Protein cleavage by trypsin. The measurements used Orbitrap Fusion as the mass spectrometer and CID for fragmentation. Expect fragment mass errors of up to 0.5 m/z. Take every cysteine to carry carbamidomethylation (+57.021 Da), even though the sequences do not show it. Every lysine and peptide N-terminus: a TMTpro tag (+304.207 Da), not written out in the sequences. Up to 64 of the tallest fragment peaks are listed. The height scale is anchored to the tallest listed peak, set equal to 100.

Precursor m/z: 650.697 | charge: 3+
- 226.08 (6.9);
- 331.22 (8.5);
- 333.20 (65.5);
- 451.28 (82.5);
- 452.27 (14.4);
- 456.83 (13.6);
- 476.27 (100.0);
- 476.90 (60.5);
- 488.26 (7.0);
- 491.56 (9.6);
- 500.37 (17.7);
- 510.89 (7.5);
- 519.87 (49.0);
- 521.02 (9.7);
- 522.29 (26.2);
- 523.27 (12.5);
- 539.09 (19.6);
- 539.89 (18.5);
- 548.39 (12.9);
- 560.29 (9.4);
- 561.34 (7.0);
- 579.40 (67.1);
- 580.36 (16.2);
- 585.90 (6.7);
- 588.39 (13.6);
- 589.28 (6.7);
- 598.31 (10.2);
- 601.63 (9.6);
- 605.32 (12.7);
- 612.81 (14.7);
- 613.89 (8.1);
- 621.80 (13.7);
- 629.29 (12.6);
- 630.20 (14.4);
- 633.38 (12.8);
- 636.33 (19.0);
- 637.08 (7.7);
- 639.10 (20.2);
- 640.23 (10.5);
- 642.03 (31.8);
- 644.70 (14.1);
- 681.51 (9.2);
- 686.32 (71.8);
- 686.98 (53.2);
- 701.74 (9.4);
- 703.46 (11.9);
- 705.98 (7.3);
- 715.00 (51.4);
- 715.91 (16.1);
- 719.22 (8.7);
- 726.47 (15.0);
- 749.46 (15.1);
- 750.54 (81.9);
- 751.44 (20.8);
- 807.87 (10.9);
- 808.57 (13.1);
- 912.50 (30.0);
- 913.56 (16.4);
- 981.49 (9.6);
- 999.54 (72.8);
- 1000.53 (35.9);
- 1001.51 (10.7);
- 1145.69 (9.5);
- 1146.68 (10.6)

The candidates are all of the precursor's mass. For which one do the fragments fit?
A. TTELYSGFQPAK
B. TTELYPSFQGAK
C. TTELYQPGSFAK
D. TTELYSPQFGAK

Choice D, TTELYSPQFGAK.

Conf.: high
Peaks accounted for: 476.27 is y6^2; 451.28 is y1; 750.54 is b11^2; 999.54 is b6; 686.32 is b9^2; 579.40 is y3; 715.00 is b10^2; 519.87 is y7^2; 1000.53 is b6 13C; 912.50 is b5; 522.29 is y2; 636.33 is b3; 500.37 is b6^2; 913.56 is b5 13C; 580.36 is y3 13C; 749.46 is b4; 726.47 is y4; 612.81 is b8^2; 452.27 is y1 13C; 644.70 is prec-H2O^3; 601.63 is y8^2; 981.49 is b6-H2O; 510.89 is y7-H2O^2; 705.98 is b10-H2O^2; 226.08 is y1^2